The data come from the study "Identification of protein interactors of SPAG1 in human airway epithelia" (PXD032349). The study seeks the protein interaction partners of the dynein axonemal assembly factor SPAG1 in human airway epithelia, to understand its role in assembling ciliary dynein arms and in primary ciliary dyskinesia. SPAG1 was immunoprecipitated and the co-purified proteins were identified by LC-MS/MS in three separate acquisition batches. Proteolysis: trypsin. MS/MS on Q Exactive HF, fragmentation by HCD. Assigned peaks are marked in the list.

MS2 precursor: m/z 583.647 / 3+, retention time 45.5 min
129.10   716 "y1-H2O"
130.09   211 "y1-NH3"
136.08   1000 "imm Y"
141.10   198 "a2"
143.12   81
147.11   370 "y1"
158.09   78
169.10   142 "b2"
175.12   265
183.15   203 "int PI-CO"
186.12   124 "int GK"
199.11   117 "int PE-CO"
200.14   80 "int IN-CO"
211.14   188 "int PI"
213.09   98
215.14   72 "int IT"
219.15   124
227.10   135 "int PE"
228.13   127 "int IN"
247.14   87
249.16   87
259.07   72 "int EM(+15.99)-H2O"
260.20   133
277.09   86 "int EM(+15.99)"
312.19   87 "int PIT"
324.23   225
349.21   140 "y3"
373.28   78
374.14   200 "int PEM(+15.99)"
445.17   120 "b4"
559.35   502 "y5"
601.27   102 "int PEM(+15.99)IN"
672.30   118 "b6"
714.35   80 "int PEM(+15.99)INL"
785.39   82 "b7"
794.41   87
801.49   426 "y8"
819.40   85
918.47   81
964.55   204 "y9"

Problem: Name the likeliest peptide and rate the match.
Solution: APEM(+15.99)INLYGGKPITTK
Match confidence: high, 99%

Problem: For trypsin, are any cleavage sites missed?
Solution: Missed sites: 0.

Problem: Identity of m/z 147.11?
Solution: The signal at m/z 147.11 corresponds to y1, namely the last residue (K), charge 1+.

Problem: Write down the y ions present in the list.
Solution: y1, y3, y5, y8 and y9.